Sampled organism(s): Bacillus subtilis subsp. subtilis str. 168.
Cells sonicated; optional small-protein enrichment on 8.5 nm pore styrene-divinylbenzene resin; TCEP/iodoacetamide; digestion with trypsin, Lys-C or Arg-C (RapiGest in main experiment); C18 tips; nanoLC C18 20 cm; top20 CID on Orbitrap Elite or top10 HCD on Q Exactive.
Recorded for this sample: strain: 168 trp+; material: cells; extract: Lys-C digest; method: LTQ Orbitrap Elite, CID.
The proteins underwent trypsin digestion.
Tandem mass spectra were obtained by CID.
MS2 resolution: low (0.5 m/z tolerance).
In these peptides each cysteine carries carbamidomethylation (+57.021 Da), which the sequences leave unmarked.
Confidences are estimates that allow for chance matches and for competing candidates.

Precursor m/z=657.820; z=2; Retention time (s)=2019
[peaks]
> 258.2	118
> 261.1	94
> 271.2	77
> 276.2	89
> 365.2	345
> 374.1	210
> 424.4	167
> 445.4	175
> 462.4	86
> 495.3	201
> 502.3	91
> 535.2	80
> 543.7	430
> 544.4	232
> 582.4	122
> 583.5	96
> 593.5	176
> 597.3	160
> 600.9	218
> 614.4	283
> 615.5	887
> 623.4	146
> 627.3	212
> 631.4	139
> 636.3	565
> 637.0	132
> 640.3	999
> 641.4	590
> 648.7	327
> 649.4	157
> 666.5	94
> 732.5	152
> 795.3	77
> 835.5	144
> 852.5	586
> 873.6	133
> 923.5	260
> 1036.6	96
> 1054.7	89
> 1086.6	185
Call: EVYAGEK(carb)AYNK
Probability correct: 0.90
Mods: carbamylation on K7 | Elemental formula: C58H87N15O20 | Source protein: Isocitrate dehydrogenase [NADP] (icd, P39126) | Species: Bacillus subtilis | Neutral mass: 1313.625 Da | Order taken from the database: N10-K11
Fragment assignments: y2 261.1; y3 424.4; b4-H2O 445.4; y8²⁺ 462.4; y4 495.3; b5-H2O 502.3; y9²⁺ 543.7; y10²⁺ 593.5; b6-H2O 631.4; precursor-H2O²⁺ 648.7; y5 666.5; y6 795.3; y7-NH3 835.5; y7 852.5; b8-H2O 873.6; y8 923.5; b9-H2O 1036.6; b9 1054.7; y9 1086.6